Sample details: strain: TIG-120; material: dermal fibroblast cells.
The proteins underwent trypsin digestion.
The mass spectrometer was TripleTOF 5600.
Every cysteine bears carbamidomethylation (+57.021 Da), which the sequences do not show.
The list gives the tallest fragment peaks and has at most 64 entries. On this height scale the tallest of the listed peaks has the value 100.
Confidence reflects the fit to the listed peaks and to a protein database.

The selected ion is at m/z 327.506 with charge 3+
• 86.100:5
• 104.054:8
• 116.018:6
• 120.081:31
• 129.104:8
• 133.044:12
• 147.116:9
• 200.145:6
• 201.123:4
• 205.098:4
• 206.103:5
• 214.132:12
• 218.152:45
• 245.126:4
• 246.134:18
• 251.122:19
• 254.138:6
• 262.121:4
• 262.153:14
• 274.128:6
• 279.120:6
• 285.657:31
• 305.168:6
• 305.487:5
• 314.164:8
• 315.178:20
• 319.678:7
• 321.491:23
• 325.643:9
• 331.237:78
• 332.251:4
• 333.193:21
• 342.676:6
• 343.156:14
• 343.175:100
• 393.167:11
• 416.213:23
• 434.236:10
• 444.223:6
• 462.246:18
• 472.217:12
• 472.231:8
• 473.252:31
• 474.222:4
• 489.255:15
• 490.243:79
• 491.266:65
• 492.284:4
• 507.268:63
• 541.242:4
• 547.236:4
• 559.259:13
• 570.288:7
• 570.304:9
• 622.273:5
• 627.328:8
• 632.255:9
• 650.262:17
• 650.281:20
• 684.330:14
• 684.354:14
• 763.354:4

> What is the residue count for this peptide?
8 residues in total.

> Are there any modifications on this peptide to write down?
No modifications to list.

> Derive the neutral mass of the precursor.
Applying (m/z − 1.00728) × 3 yields 979.496 Da.

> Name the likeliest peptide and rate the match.
#1 RGEFCIAK (firm, 98%)

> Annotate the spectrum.
86.100 is immonium L/I; 120.081 is immonium F; 129.104 is y1-H2O; 133.044 is immonium C(cam); 147.116 is y1; 201.123 is y2-NH3; 214.132 is b2; 218.152 is y2; 246.134 is y4++; 315.178 is a3; 319.678 is y5++; 325.643 is b5++; 331.237 is y3; 343.175 is b3; 462.246 is a4; 472.231 is b4-H2O; 490.243 is b4; 491.266 is y4; 632.255 is b5-H2O; 650.281 is b5; 763.354 is b6

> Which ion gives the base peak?
The ion b3 accounts for m/z 343.175: the first 3 residues (RGE), charge 1+.

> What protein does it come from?
Staphylococcal nuclease domain-containing protein 1 (SND1, Q7KZF4), residues 732 to 739.

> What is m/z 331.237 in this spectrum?
For m/z 331.237, the assignment is y3: the last 3 residues (IAK), charge 1+.